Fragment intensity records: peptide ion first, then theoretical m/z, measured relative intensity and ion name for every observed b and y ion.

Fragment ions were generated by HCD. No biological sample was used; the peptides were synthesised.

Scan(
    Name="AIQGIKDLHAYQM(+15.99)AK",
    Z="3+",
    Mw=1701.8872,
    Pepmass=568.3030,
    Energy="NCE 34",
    mass_to_charge=[147.113, 185.128, 218.150, 313.187, 365.185, 370.208, 432.705, 483.293, 488.782, 489.247, 493.244, 524.301, 546.761, 605.833, 610.808, 656.307, 667.350, 669.862, 695.861, 726.414, 727.344, 743.380, 759.890, 816.432, 839.499, 864.403, 977.487, 1092.514, 1220.609],
    RelativeIntensity=[0.413, 0.580, 0.181, 0.127, 0.224, 0.214, 0.456, 0.078, 0.130, 0.622, 0.201, 0.204, 0.113, 0.034, 0.523, 0.523, 0.155, 0.098, 1.000, 0.491, 0.929, 0.078, 0.354, 0.029, 0.203, 0.321, 0.154, 0.164, 0.091],
    annotation=["y1", "b2", "y2", "b3", "y3", "b4", "y7++", "b5", "b9++", "y8++", "y4", "b10++", "y9++", "b11++", "y10++", "y5", "y11++", "b12++", "y12++", "b7", "y6", "b13++", "y13++", "y14++", "b8", "y7", "y8", "y9", "y10"]
)

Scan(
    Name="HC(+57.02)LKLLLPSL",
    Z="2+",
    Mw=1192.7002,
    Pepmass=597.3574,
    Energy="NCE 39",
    mass_to_charge=[110.071, 132.102, 219.134, 298.097, 316.187, 326.684, 411.181, 539.276, 652.360, 765.444, 878.528],
    RelativeIntensity=[0.665, 0.395, 0.426, 0.744, 1.000, 0.100, 0.228, 0.177, 0.306, 0.359, 0.285],
    annotation=["immonium H", "y1", "y2", "b2", "y3", "b5++", "b3", "b4", "b5", "b6", "b7"]
)

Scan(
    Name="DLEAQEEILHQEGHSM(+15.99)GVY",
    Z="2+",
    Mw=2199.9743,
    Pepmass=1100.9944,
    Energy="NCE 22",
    mass_to_charge=[485.206, 572.238, 686.299, 709.297, 766.319, 815.342, 886.899, 895.361, 922.418, 928.426, 932.413, 960.923, 986.939, 1010.457, 1023.420, 1041.510, 1043.481, 1160.479, 1178.569, 1273.563, 1435.670],
    RelativeIntensity=[0.032, 0.075, 0.045, 0.040, 0.093, 0.072, 0.046, 0.063, 0.152, 0.052, 0.203, 0.097, 0.050, 1.000, 0.095, 0.052, 0.093, 0.091, 0.050, 0.042, 0.033],
    annotation=["y4", "y5", "b6", "y6", "y7", "b7", "y15++", "y8", "y16++", "b8", "b16++", "b17++", "y17++", "b18++", "y9", "b9", "y18++", "y10", "b10", "y11", "b12"]
)

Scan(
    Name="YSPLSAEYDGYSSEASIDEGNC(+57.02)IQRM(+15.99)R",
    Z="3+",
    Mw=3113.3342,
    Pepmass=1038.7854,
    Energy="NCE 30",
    mass_to_charge=[175.119, 251.103, 348.155, 461.239, 525.750, 548.271, 590.271, 619.309, 647.785, 747.843, 748.351, 783.362, 847.883, 891.399, 1016.447, 1044.957, 1050.493, 1102.471, 1179.536, 1184.002, 1248.524, 1284.042, 1327.558, 1384.100, 1432.627],
    RelativeIntensity=[0.054, 0.224, 0.044, 0.189, 0.063, 0.049, 0.402, 0.068, 0.051, 0.038, 0.190, 0.065, 0.059, 0.120, 0.161, 1.000, 0.046, 0.587, 0.232, 0.692, 0.554, 0.443, 0.942, 0.117, 0.054],
    annotation=["y1", "b2", "b3", "b4", "y8++", "b5", "y9++", "b6", "y10++", "y12++", "b7", "y13++", "y14++", "y15++", "y17++", "y18++", "y8", "y19++", "y9", "y20++", "y21++", "y22++", "y23++", "y24++", "y25++"]
)

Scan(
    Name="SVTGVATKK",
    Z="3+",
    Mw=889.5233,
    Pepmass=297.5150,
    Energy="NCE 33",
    mass_to_charge=[147.113, 187.108, 224.150, 273.684, 275.208, 302.195, 345.177, 352.719, 376.255, 447.293, 546.361, 603.382, 704.430],
    RelativeIntensity=[0.335, 0.297, 0.033, 0.039, 0.642, 0.042, 0.026, 0.030, 0.497, 1.000, 0.235, 0.508, 0.053],
    annotation=["y1", "b2", "y4++", "y5++", "y2", "y6++", "b4", "y7++", "y3", "y4", "y5", "y6", "y7"]
)

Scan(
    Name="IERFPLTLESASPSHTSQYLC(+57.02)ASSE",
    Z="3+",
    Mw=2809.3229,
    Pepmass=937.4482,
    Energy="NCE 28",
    mass_to_charge=[148.060, 235.092, 243.134, 322.124, 393.162, 399.235, 429.248, 485.790, 546.303, 550.311, 553.192, 593.827, 629.346, 666.276, 672.862, 756.440, 829.340, 833.433, 857.488, 883.957, 927.473, 970.572, 991.503, 1073.034, 1099.615, 1129.576, 1186.647, 1209.592, 1245.110, 1257.684, 1288.626, 1344.716, 1466.622, 1528.801],
    RelativeIntensity=[0.551, 1.000, 0.112, 0.277, 0.162, 0.101, 0.050, 0.068, 0.129, 0.143, 0.269, 0.054, 0.081, 0.104, 0.072, 0.150, 0.047, 0.066, 0.218, 0.134, 0.124, 0.102, 0.514, 0.580, 0.197, 0.412, 0.071, 0.134, 0.063, 0.112, 0.075, 0.293, 0.076, 0.065],
    annotation=["y1", "y2", "b2", "y3", "y4", "b3", "b7++", "b8++", "b4", "b9++", "y5", "b10++", "b11++", "y6", "b12++", "b6", "y7", "b15++", "b7", "b16++", "b17++", "b8", "b18++", "b19++", "b9", "b20++", "b10", "b21++", "b22++", "b11", "b23++", "b12", "y13", "b14"]
)

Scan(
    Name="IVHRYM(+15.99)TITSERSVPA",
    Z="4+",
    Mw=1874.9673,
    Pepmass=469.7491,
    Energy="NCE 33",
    mass_to_charge=[187.108, 213.160, 253.664, 335.195, 350.219, 408.713, 449.896, 459.237, 501.929, 506.320, 515.779, 529.309, 530.940, 563.963, 566.303, 658.352, 674.340, 752.390, 795.906, 917.466],
    RelativeIntensity=[1.000, 0.198, 0.017, 0.039, 0.062, 0.128, 0.013, 0.185, 0.159, 0.024, 0.097, 0.019, 0.498, 0.302, 0.044, 0.051, 0.028, 0.035, 0.146, 0.026],
    annotation=["y2", "b2", "b4++", "b5++", "b3", "b6++", "b11+++", "b7++", "b12+++", "b4", "b8++", "y5", "b13+++", "b14+++", "b9++", "y6", "b11++", "b12++", "b13++", "b7"]
)

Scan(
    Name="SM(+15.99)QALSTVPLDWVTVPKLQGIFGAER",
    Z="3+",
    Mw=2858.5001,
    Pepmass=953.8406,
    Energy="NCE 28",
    mass_to_charge=[175.119, 235.075, 363.133, 432.220, 434.170, 547.254, 579.289, 608.346, 634.286, 657.880, 708.404, 735.334, 749.394, 757.938, 834.403, 850.978, 877.453, 908.491, 965.033, 990.537, 1013.560, 1063.094, 1113.618, 1118.632, 1157.134, 1213.676, 1214.651, 1215.684, 1249.194, 1313.224, 1314.753, 1415.801, 1514.869, 1700.948, 1815.975],
    RelativeIntensity=[0.055, 0.327, 0.374, 0.038, 0.547, 0.159, 0.039, 0.103, 0.044, 0.015, 0.016, 0.015, 0.064, 0.034, 0.019, 0.166, 0.059, 0.045, 0.021, 0.065, 1.000, 0.188, 0.190, 0.022, 0.467, 0.233, 0.279, 0.948, 0.100, 0.044, 0.106, 0.273, 0.092, 0.056, 0.013],
    annotation=["y1", "b2", "b3", "y4", "b4", "b5", "y5", "y11++", "b6", "y12++", "y13++", "b7", "y7", "y14++", "b8", "y15++", "y8", "y16++", "y17++", "y9", "y18++", "y19++", "y20++", "y10", "y21++", "y22++", "b22++", "y11", "y23++", "y24++", "y12", "y13", "y14", "y15", "y16"]
)

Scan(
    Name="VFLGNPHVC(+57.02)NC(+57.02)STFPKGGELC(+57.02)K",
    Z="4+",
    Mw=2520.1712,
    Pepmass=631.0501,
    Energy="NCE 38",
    mass_to_charge=[147.113, 247.144, 307.143, 396.208, 420.228, 444.734, 518.268, 549.270, 606.292, 631.952, 663.313, 664.303, 759.019, 791.408, 829.360, 888.461, 1035.529],
    RelativeIntensity=[0.785, 0.542, 0.496, 0.099, 0.143, 0.445, 0.132, 0.124, 0.121, 0.132, 0.613, 0.311, 0.176, 0.192, 0.183, 1.000, 0.162],
    annotation=["y1", "b2", "y2", "y7++", "y3", "y8++", "y9++", "y4", "y5", "y16+++", "y6", "y17+++", "y20+++", "y7", "y14++", "y8", "y9"]
)

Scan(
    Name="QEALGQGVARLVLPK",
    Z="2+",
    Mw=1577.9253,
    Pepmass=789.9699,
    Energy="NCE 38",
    mass_to_charge=[147.113, 244.166, 258.108, 329.146, 357.250, 952.630, 1080.689, 1137.710, 1222.690, 1250.794, 1321.831, 1335.774, 1450.874],
    RelativeIntensity=[0.425, 1.000, 0.336, 0.468, 0.135, 0.303, 0.123, 0.653, 0.109, 0.158, 0.193, 0.194, 0.042],
    annotation=["y1", "y2", "b2", "b3", "y3", "y9", "y10", "y11", "b12", "y12", "y13", "b13", "y14"]
)

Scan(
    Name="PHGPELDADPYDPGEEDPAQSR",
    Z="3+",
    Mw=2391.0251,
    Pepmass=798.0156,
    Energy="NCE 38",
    mass_to_charge=[175.119, 235.119, 262.151, 279.653, 292.140, 373.677, 390.210, 461.247, 466.709, 518.236, 543.247, 558.299, 631.320, 673.326, 746.347, 802.369, 817.384, 931.412, 932.411, 988.433, 1085.486, 1192.527, 1200.513, 1307.554],
    RelativeIntensity=[0.086, 0.141, 0.033, 0.019, 0.036, 0.014, 0.036, 0.030, 0.027, 0.048, 0.069, 1.000, 0.061, 0.071, 0.066, 0.068, 0.039, 0.043, 0.198, 0.114, 0.212, 0.012, 0.014, 0.030],
    annotation=["y1", "b2", "y2", "y5++", "b3", "b7++", "y3", "y4", "b9++", "b5", "y10++", "y5", "b6", "y6", "b7", "y7", "b8", "y8", "b9", "y9", "y10", "b11", "y11", "b12"]
)

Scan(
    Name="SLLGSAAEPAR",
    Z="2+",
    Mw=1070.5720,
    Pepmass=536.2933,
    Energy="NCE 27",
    mass_to_charge=[175.119, 201.123, 246.156, 307.666, 314.207, 343.209, 351.182, 371.229, 379.693, 436.235, 458.261, 472.251, 492.777, 529.298, 543.289, 600.335, 614.326, 701.358, 729.378, 758.379, 871.463],
    RelativeIntensity=[0.019, 0.569, 0.004, 0.004, 0.114, 0.175, 0.038, 0.039, 0.005, 0.202, 0.018, 0.134, 0.011, 0.013, 0.323, 0.010, 0.234, 0.263, 0.009, 1.000, 0.452],
    annotation=["y1", "b2", "y2", "y6++", "b3", "y3", "y7++", "b4", "y8++", "y9++", "b5", "y4", "y10++", "b6", "y5", "b7", "y6", "y7", "b8", "y8", "y9"]
)